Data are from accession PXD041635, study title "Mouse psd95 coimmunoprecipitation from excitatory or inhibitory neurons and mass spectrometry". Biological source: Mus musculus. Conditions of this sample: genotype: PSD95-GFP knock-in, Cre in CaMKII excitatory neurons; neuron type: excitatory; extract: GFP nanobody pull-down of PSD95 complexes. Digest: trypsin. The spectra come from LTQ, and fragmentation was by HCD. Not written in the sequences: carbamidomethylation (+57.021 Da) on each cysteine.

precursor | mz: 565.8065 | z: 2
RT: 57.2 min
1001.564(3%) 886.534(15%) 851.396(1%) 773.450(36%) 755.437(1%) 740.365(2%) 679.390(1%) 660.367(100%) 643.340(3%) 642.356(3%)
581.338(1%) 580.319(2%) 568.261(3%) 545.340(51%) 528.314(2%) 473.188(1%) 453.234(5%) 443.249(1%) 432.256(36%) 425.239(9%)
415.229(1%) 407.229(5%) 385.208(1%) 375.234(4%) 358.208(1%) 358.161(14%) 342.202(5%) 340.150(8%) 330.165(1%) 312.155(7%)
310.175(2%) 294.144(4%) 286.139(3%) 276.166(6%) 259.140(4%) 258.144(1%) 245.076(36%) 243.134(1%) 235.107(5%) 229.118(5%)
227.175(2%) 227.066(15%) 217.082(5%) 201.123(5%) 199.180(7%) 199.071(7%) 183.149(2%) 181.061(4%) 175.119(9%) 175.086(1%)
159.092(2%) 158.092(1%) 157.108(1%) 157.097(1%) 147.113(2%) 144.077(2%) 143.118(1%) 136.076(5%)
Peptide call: EDLIDLGVTR
Estimated confidence: 0.99
Chemical formula: C48H83N13O18; Calculated mass: 1129.5979 Da; Error: +0.5 ppm; Share of listed intensity explained: 85%; From protein: SH3 and multiple ankyrin repeat domains protein 2 (Shank2, Q80Z38); Location: 1450-1459; Protein's organism: Mus musculus; Residues the ladder does not order: none
Labelled peaks: 175.119 [y1] | 276.166 [y2] | 375.234 [y3] | 432.256 [y4] | 545.340 [y5] | 660.367 [y6] | 773.450 [y7] | 886.534 [y8] | 1001.564 [y9] | 245.076 [b2] | 358.161 [b3] | 157.108 [y1-H2O] | 158.092 [y1-NH3] | 259.140 [y2-NH3] | 358.208 [y3-NH3] | 415.229 [y4-NH3] | 528.314 [y5-NH3] | 642.356 [y6-H2O] | 643.340 [y6-NH3] | 755.437 [y7-H2O] | 227.066 [b2-H2O] | 340.150 [b3-H2O] | 453.234 [b4-H2O] | 568.261 [b5-H2O] | 217.082 [a2] | 330.165 [a3] | 157.097 [int(GV)] | 199.180 [int(LI-CO)] | 201.123 [int(VT)] | 227.175 [int(LI)] | 229.118 [int(DL)] | 258.144 [int(GVT)] | 286.139 [int(DLG)] | 342.202 [int(DLI)] | 385.208 [int(DLGV)]